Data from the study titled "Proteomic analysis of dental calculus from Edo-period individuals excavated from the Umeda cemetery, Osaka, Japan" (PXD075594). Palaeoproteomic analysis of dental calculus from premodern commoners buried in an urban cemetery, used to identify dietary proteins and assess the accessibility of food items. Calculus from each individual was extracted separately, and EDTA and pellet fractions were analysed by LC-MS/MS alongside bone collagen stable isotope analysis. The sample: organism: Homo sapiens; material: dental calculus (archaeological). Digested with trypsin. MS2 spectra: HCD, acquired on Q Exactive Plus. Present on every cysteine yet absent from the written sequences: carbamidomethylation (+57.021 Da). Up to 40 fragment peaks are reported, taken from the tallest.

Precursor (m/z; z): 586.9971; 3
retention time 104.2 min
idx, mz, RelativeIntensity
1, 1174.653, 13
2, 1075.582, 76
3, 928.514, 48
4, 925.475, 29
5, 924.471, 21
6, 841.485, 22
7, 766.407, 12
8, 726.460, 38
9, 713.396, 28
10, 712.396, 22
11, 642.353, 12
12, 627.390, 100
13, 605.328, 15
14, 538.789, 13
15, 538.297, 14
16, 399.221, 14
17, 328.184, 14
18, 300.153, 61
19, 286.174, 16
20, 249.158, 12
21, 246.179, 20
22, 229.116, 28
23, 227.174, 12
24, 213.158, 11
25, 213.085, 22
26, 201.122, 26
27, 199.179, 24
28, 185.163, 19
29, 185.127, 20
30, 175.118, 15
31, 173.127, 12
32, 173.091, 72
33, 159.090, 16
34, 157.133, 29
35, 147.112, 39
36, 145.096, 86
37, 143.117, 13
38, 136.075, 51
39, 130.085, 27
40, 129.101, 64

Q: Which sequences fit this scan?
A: TALADLVFSDVPGRVAK
Assignment confidence: confident, 99%
Runners-up: none in contention

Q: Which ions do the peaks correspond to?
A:
627.390: y6
145.096: a2
1075.582: y10
173.091: b2
129.101: y1-H2O
300.153: int LAD
928.514: y9
147.112: y1
726.460: y7
157.133: int AL-CO
229.116: int DL
130.085: y1-NH3
201.122: y2-NH3
841.485: y8
185.127: int AL
185.163: int LV-CO
286.174: b3
399.221: int ADLV
328.184: int DLV
538.297: y10++
1174.653: y11
213.158: int LV